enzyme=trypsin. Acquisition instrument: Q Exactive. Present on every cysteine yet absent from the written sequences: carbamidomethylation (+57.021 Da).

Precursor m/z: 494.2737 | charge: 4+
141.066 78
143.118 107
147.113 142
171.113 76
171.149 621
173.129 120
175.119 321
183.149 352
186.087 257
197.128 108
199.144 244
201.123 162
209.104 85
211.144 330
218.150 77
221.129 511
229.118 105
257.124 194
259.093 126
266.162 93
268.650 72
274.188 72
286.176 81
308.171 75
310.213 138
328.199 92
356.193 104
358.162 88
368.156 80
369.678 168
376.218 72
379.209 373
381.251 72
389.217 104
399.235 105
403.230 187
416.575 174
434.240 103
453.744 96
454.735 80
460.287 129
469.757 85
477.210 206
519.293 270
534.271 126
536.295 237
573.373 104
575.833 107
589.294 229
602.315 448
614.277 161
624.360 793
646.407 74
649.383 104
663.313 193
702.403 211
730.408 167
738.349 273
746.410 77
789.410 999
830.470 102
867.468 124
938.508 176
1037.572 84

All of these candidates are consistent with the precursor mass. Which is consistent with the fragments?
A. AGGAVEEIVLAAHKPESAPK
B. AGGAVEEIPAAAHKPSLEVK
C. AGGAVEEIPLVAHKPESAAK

AGGAVEEIPLVAHKPESAAK, labeled C.

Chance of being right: 0.99
Peak assignments: 624.360 y12^2, 602.315 y6, 519.293 y10^2, 186.087 b3, 257.124 b4, 938.508 y9, 416.575 y12^3, 730.408 y7, 201.123 y2-NH3, 614.277 b7, 147.113 y1, 310.213 int PLV, 867.468 y8, 575.833 y11^2, 356.193 b5, 434.240 y8^2, 328.199 a5, 358.162 int VEE, 469.757 y9^2, 1037.572 y10, 218.150 y2, 308.171 int VAH, 646.407 int PLVAHK, 381.251 int PLVA, 376.218 y4